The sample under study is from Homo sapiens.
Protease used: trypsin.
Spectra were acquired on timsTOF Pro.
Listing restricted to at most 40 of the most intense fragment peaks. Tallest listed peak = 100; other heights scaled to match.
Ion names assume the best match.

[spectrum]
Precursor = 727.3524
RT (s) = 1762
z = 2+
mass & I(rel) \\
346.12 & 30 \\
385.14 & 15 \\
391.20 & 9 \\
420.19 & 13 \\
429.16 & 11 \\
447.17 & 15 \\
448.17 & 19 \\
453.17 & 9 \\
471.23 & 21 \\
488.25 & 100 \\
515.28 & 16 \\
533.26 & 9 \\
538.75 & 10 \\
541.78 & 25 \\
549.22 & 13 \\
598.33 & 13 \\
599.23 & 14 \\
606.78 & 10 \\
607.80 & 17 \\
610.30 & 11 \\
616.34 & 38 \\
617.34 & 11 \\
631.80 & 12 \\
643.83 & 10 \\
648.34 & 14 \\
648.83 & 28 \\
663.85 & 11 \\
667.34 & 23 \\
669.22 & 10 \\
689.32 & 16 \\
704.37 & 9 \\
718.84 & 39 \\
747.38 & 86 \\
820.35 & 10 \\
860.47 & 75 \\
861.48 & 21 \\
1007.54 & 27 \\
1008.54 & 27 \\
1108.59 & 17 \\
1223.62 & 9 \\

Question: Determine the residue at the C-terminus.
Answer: It is arginine (R).

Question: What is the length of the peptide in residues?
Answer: Length: 12 residues.

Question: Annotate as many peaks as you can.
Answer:
488.25 y4
616.34 y5 +K
747.38 y6 +M
860.47 y7 +L
1007.54 y8 +F
1108.59 y9 +T
346.12 b3 +C[+71.0371]GN
447.17 b4 +T
471.23 y4-NH3
598.33 y5-H2O
429.16 b4-H2O
689.32 b6-H2O
820.35 b7-H2O
718.84 parent-NH3(2+)
420.19 internal-GNTF
1008.54 y8 isotope

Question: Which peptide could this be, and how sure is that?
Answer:
1. C[+71.0371]GNTFLMKPSER (99%)

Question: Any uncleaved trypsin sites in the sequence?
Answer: No, none.

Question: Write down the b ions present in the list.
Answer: b3 and b4.